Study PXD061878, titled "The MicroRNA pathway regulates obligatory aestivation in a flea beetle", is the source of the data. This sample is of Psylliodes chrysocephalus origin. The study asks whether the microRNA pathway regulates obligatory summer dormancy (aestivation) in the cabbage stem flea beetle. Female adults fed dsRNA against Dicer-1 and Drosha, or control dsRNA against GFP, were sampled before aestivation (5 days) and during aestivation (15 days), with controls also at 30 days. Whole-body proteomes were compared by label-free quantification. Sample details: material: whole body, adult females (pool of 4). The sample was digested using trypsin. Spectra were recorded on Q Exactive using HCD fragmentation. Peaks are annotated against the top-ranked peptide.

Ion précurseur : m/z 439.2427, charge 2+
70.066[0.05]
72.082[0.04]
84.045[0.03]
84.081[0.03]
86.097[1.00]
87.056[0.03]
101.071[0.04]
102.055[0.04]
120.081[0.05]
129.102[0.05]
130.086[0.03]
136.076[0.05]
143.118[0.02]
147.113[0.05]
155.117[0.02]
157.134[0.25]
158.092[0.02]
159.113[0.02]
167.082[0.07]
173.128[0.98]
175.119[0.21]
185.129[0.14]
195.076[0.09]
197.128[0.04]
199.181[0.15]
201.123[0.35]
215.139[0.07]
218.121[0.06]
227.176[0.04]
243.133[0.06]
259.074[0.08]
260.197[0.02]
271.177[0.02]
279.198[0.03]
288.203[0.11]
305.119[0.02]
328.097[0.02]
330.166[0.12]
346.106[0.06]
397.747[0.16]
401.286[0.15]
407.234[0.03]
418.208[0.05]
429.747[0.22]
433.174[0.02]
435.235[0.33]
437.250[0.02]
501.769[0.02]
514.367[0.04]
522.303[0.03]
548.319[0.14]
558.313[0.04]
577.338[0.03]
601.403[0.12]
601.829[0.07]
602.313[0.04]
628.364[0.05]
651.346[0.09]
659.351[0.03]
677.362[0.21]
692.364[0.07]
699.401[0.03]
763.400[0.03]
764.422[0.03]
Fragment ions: y1 +R at 175.119, y3 +PY at 435.235, y4 +I at 548.319, y5 +E at 677.362, b2 +SL at 201.123, b3 +E at 330.166, y1-NH3 at 158.092, y3-NH3 at 418.208, y5-H2O at 659.351, a2 at 173.128, LE-CO internal at 215.139, LE internal at 243.133, imm P at 70.066, imm E-H2O at 84.045, imm L/I at 86.097, imm E at 102.055, imm Y at 136.076
Candidate: SLEIPYR (confidence 80%)